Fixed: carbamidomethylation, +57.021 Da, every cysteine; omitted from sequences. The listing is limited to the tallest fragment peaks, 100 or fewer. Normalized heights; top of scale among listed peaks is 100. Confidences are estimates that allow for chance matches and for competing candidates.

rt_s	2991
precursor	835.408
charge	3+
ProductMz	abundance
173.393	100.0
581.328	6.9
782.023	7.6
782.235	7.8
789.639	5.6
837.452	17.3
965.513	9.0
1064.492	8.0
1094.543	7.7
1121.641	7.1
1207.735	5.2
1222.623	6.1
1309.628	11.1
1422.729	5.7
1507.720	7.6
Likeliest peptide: AMGYSWLSSVLSGAEQGAQSSIFK [0.90]
Elemental formula: C111H170N28O36S
Theoretical neutral mass: 2503.2053 Da
Explained intensity: 34%
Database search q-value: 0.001
From protein: Acryloyl-CoA reductase (NADH) (acrC, A0A0D8FYG6)
Location: 313-336
Measured neutral mass: 2503.202 Da
Residues whose order the peaks leave open: A1-V10, G13-A14, G17-Q19, S20-K24
Interpreted peaks:
- y5, 581.328
- y8, 837.452
- y9, 965.513
- y10, 1094.543
- y12, 1222.623
- y13, 1309.628
- y14, 1422.729
- b10-H2O, 1064.492

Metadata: Sample organism: Ferrimicrobium acidiphilum DSM 19497. enzyme=trypsin. Fragmentation was carried out by HCD, with Orbitrap Fusion as the instrument.